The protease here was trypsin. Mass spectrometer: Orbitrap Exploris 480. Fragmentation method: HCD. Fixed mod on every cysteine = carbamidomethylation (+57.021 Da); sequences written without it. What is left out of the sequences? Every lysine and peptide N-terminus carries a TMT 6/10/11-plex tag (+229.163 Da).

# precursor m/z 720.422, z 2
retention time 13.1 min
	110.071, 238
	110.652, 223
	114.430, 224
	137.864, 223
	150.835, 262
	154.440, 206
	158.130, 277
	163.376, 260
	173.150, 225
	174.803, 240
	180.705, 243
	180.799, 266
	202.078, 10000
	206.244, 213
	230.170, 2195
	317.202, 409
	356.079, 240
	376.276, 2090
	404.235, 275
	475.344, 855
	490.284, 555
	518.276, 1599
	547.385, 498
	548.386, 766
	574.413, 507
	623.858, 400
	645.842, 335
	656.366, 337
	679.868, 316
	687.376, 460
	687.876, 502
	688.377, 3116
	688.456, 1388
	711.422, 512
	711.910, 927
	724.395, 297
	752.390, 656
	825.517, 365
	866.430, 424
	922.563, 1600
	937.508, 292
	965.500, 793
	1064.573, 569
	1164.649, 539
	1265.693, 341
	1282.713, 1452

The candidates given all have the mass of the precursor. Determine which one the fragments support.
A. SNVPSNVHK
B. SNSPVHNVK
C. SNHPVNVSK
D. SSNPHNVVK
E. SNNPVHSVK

D; SSNPHNVVK. Count the b and y ions that match: 3 for A, 8 for B, 3 for C, 13 for D and 5 for E.

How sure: 99%
Annotation: 376.276 is y1 | 475.344 is y2 | 574.413 is y3 | 688.456 is y4 | 825.517 is y5 | 922.563 is y6 | 317.202 is b1 | 404.235 is b2 | 518.276 is b3 | 752.390 is b5 | 866.430 is b6 | 965.500 is b7 | 1064.573 is b8 | 490.284 is a3 | 724.395 is a5 | 937.508 is a7 | 711.422 is p-18^2+ | 711.910 is p-17^2+ | 110.071 is Imm-H | 230.170 is whole tag